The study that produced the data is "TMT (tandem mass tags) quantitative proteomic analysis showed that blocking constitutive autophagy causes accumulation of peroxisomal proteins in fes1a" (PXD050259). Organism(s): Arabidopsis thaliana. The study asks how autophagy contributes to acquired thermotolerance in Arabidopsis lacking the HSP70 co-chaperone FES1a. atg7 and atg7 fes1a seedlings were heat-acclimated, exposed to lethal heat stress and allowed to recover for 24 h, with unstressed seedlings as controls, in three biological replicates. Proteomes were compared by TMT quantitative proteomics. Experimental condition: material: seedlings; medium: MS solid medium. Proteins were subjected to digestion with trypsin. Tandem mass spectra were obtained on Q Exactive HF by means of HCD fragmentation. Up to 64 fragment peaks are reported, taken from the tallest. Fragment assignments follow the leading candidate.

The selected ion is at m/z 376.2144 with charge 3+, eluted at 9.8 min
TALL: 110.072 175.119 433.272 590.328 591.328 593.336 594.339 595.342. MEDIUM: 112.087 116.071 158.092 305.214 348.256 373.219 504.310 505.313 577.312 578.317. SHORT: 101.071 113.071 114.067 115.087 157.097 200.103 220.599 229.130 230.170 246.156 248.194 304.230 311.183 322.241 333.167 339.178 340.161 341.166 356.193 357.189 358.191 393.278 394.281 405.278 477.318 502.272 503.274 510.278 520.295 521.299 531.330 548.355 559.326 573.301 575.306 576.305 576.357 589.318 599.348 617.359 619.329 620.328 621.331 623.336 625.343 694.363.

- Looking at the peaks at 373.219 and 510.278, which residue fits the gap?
  The separation is 137.059, consistent with histidine (H) at residue mass 137.059.

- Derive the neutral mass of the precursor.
  1125.621 Da, obtained as 3 × (m/z − 1.00728).

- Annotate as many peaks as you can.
  175.12 = y1; 373.22 = y3; 510.28 = y4; 694.36 = y6; 433.27 = b1; 617.36 = b3; 158.09 = y1-NH3; 356.19 = y3-NH3; 599.35 = b3-H2O; 405.28 = a1; 101.07 = immonium Q; 110.07 = immonium H; 112.09 = immonium R-NH3; 305.21 = tag ion

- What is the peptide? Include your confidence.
  [TMTpro]-QPSHPTR
Assignment confidence: 0.95

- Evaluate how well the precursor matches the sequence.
  By calculation the m/z is 376.2145, which means an error of -0.2 ppm.

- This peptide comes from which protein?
  V-type proton ATPase subunit H (VHA-H, Q9LX65), residues 164 to 170 (not unique: other genes encoding it, 6).

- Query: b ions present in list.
  b1 and b3.

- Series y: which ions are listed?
  y1, y3, y4 and y6.